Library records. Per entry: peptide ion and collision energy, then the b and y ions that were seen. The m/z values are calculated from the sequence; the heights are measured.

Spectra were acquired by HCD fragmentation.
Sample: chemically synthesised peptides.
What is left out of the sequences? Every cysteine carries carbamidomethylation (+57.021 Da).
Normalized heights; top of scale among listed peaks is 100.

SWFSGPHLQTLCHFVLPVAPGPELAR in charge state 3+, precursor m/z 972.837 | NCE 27
274.119, 8 <b2> | 421.187, 2 <b3> | 503.788, 4 <y10 2+> | 508.219, 1 <b4> | 560.330, 1 <y11 2+>
739.410, 21 <y7> | 751.928, 2 <y14 2+> | 776.362, 21 <b13 2+> | 810.447, 8 <y8> | 849.896, 40 <b14 2+>
899.430, 58 <b15 2+> | 909.515, 4 <y9> | 912.436, 2 <b8> | 955.972, 70 <b16 2+> | 1003.038, 1 <y18 2+>
1004.499, 1 <b17 2+> | 1006.568, 100 <y10> | 1040.495, 2 <b9> | 1054.033, 4 <b18 2+> | 1089.551, 8 <b19 2+>
1119.652, 26 <y11> | 1176.636, 4 <y21 2+> | 1205.147, 4 <y22 2+> | 1218.720, 15 <y12> | 1248.663, 5 <y23 2+>
1254.627, 2 <b11> | 1322.197, 2 <y24 2+> | 1365.789, 5 <y13> | 1414.657, 5 <b12>

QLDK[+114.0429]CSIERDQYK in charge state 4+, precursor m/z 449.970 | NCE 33
147.113, 40 <y1> | 242.150, 12 <b2> | 310.176, 19 <y2> | 355.185, 5 <y5 2+> | 357.177, 7 <b3>
400.189, 8 <y9 3+> | 419.706, 37 <y6 2+> | 438.235, 8 <y3> | 476.248, 46 <y7 2+> | 519.764, 100 <y8 2+>
599.315, 7 <b4> | 599.780, 57 <y9 2+> | 709.363, 8 <y5> | 778.362, 7 <y11 2+> | 838.405, 15 <y6>
951.489, 5 <y7>

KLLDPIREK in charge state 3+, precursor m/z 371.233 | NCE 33
147.113, 9 <y1> | 242.186, 3 <b2> | 276.155, 3 <y2> | 321.700, 64 <y5 2+> | 355.270, 4 <b3>
379.214, 5 <y6 2+> | 432.257, 30 <y3> | 435.756, 2 <y7 2+> | 470.297, 11 <b4> | 492.298, 2 <y8 2+>
545.341, 39 <y4> | 642.393, 100 <y5> | 757.420, 27 <y6> | 870.504, 8 <y7>

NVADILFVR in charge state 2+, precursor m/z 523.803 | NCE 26
175.119, 2 <y1> | 214.119, 43 <b2> | 274.187, 2 <y2> | 285.156, 9 <b3> | 400.183, 6 <b4>
421.256, 9 <y3> | 466.782, 1 <y8 2+> | 513.267, 3 <b5> | 534.340, 14 <y4> | 647.424, 10 <y5>
762.451, 24 <y6> | 833.488, 100 <y7>

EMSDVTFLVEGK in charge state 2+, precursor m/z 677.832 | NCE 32
147.113, 6 <y1> | 204.134, 39 <y2> | 261.090, 17 <b2> | 333.177, 44 <y3> | 432.245, 43 <y4>
463.149, 5 <b4> | 545.329, 33 <y5> | 562.218, 2 <b5> | 692.398, 47 <y6> | 793.445, 100 <y7>
892.514, 25 <y8> | 1007.541, 20 <y9> | 1094.573, 60 <y10> | 1225.613, 1 <y11>

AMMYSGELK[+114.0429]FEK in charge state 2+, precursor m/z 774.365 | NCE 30
147.113, 12 <y1> | 203.085, 64 <b2> | 276.155, 6 <y2> | 334.125, 33 <b3> | 423.224, 15 <y3>
497.189, 3 <b4> | 526.275, 5 <y8 2+> | 584.221, 2 <b5> | 607.806, 13 <y9 2+> | 665.362, 22 <y4>
673.326, 8 <y10 2+> | 778.446, 17 <y5> | 907.488, 7 <y6> | 964.510, 51 <y7> | 1051.542, 100 <y8>
1214.605, 58 <y9> | 1345.646, 27 <y10>

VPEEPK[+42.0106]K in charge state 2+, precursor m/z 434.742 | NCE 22
197.128, 4 <b2> | 326.171, 1 <b3> | 385.208, 100 <y6 2+> | 414.271, 4 <y3> | 455.214, 1 <b4>
543.314, 2 <y4> | 672.356, 11 <y5> | 722.372, 1 <b6> | 769.409, 11 <y6>

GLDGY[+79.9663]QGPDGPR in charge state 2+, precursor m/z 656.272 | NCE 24
171.113, 19 <b2> | 175.119, 2 <y1> | 272.172, 8 <y2> | 286.140, 18 <b3> | 329.193, 36 <y3>
343.161, 5 <b4> | 444.220, 1 <y4> | 485.195, 2 <y8 2+> | 513.706, 16 <y9 2+> | 541.273, 33 <y5>
571.219, 100 <y10 2+> | 586.191, 21 <b5> | 598.294, 80 <y6> | 627.761, 8 <y11 2+> | 714.249, 14 <b6>
726.353, 49 <y7> | 771.271, 10 <b7> | 969.383, 17 <y8> | 983.351, 13 <b9> | 1026.404, 41 <y9>
1040.372, 2 <b10> | 1141.431, 35 <y10>

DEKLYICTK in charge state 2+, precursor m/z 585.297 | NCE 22
147.113, 4 <y1> | 245.077, 7 <b2> | 248.160, 7 <y2> | 373.172, 12 <b3> | 408.191, 14 <y3>
463.262, 58 <y7 2+> | 486.256, 30 <b4> | 521.275, 20 <y4> | 527.784, 100 <y8 2+> | 649.319, 9 <b5>
684.339, 58 <y5> | 762.403, 8 <b6> | 797.423, 56 <y6> | 922.434, 2 <b7> | 925.518, 9 <y7>
1023.482, 4 <b8>

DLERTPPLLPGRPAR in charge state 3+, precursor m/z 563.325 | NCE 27
175.119, 45 <y1> | 229.118, 20 <b2> | 327.196, 95 <y6 2+> | 343.209, 20 <y3> | 356.685, 30 <b6 2+>
383.738, 25 <y7 2+> | 405.211, 55 <b7 2+> | 461.753, 30 <b8 2+> | 518.295, 25 <b9 2+> | 537.333, 95 <y10 2+>
587.856, 100 <y11 2+> | 615.310, 20 <b5> | 653.384, 85 <y6> | 721.909, 50 <b13 2+> | 757.428, 50 <b14 2+>
922.499, 70 <b8> | 1035.583, 45 <b9>

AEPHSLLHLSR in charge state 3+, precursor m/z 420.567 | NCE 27
175.119, 7 <y1> | 201.087, 40 <b2> | 256.651, 23 <y4 2+> | 262.151, 14 <y2> | 313.193, 7 <y5 2+>
375.235, 40 <y3> | 413.251, 40 <y7 2+> | 481.780, 93 <y8 2+> | 512.294, 28 <y4> | 530.307, 100 <y9 2+>
625.378, 16 <y5> | 738.462, 14 <y6> | 825.494, 58 <y7> | 962.553, 5 <y8>